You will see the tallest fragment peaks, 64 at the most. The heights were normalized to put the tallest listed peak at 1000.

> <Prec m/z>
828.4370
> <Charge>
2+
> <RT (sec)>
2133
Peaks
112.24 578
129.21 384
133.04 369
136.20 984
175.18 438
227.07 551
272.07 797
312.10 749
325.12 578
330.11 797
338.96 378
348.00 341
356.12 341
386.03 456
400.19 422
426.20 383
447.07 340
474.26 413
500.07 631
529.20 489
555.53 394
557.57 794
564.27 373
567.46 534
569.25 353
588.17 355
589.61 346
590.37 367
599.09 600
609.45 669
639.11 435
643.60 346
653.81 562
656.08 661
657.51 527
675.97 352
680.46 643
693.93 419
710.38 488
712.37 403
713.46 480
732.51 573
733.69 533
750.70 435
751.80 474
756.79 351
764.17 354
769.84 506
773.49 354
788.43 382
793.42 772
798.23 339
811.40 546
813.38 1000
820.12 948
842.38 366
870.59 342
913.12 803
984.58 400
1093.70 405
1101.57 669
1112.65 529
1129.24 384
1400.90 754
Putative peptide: VRGIEAC(cam)GPAGQLATR [0.99]
Chemical formula: C68H118N24O22S | Mass error: +1.3 ppm | Intensity explained: 13% | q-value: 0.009 | Precursor neutral mass: 1654.859 Da | Order not fixed by the main ion series: V1-R2, G3-I4, A6-C7, P9-G11, Q12-T15
Peak identities: 813.38 is y8+ | 1400.90 is y14+ | 1101.57 is y11+ | 175.18 is y1+ | 555.53 is b5+ | 426.20 is b4+ | 588.17 is y5+ | 870.59 is y9+

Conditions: Source organism: Methylorubrum extorquens PA1. Recorded for this sample: strain: PA1; material: bacterial cells. Protein cleavage by trypsin. Setup: Orbitrap Fusion, HCD. MS2 resolution: low (0.5 m/z tolerance).